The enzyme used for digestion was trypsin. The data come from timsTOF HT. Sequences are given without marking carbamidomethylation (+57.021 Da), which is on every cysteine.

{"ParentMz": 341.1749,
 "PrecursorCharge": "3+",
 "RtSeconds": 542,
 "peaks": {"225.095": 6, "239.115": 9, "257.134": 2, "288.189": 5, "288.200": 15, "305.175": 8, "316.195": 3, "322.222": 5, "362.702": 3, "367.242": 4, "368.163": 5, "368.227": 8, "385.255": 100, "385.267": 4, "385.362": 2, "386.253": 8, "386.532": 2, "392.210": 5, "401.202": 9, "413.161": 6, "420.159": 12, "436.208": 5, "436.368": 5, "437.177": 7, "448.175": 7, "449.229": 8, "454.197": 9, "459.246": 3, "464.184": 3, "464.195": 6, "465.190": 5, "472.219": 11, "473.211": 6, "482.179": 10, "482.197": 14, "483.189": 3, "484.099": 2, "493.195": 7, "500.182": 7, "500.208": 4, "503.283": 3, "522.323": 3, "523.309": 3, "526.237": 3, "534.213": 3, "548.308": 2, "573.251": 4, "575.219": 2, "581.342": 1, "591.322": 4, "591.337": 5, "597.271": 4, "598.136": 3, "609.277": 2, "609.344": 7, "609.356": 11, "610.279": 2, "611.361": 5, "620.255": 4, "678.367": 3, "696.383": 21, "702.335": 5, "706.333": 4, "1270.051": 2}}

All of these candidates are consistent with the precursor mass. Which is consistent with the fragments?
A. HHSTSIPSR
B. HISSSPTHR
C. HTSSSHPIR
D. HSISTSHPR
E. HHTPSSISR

HTSSSHPIR, labeled C. Matched b and y ions by option: 0 for A, 0 for B, 9 for C, 1 for D and 0 for E.

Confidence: secure
Fragment annotation:
288.200 → y2+
385.255 → y3+
522.323 → y4+
609.344 → y5+
305.175 → y5++
696.383 → y6+
392.210 → y7++
239.115 → b2+
500.208 → b5+
367.242 → y3-H2O+
368.227 → y3-NH3+
591.337 → y5-H2O+
678.367 → y6-H2O+
482.197 → b5-H2O+
225.095 → internal-SH